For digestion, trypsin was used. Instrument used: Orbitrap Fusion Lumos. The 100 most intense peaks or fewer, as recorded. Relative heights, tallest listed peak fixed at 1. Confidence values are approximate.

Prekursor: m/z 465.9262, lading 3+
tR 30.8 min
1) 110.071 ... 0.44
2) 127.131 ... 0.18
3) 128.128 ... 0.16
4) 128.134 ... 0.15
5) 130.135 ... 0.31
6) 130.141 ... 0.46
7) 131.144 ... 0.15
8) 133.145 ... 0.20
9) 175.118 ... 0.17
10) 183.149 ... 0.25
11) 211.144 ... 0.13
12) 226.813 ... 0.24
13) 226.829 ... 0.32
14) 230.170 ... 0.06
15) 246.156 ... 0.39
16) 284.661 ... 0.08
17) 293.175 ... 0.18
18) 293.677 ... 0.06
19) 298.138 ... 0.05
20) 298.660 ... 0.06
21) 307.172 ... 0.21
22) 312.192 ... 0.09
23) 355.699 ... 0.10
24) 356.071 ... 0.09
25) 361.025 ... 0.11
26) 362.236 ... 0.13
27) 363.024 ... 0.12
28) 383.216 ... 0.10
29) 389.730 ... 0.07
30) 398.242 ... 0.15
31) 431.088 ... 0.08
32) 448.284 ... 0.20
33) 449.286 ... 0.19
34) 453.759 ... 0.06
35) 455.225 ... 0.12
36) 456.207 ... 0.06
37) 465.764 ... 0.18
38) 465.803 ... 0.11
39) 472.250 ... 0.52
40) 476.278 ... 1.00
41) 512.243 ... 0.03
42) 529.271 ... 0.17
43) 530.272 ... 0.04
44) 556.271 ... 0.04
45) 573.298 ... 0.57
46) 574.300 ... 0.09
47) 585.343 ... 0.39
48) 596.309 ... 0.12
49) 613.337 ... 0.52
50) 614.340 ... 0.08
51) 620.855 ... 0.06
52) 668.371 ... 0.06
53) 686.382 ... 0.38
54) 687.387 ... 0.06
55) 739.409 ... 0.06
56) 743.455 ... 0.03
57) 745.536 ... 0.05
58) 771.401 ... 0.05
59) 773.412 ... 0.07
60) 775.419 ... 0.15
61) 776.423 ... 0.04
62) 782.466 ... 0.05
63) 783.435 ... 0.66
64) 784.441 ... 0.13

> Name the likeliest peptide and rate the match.
(tmtpro)-GNHPLTPEAR (secure, 99%)

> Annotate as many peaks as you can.
476.278,b(2)
783.435,y(7)
573.298,y(5)
472.250,y(4)
613.337,b(3)
130.141,tag reporter
110.071,Imm-H
585.343,a(3)
246.156,y(2)
686.382,y(6)
130.135,tag reporter
183.149,internal-PL-28
307.172,b(3)(2+)
448.284,a(2)
133.145,tag reporter
127.131,tag reporter
175.118,y(1)
128.128,tag reporter
128.134,tag reporter
131.144,tag reporter
784.441,y(7) M+1
211.144,internal-PL
362.236,b(1)
455.225,y(4)-17
596.309,b(3)-17
383.216,y(7)-18(2+)
355.699,b(4)(2+)
574.300,y(5) M+1
312.192,internal-PLT
614.340,b(3) M+1
453.759,b(6)-18(2+)
687.387,y(6) M+1
298.660,b(3)-17(2+)
668.371,y(6)-18
298.138,internal-PEA
556.271,y(5)-17

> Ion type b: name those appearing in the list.
b1, b2, b3 and b4.

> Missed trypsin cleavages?
Count: 0.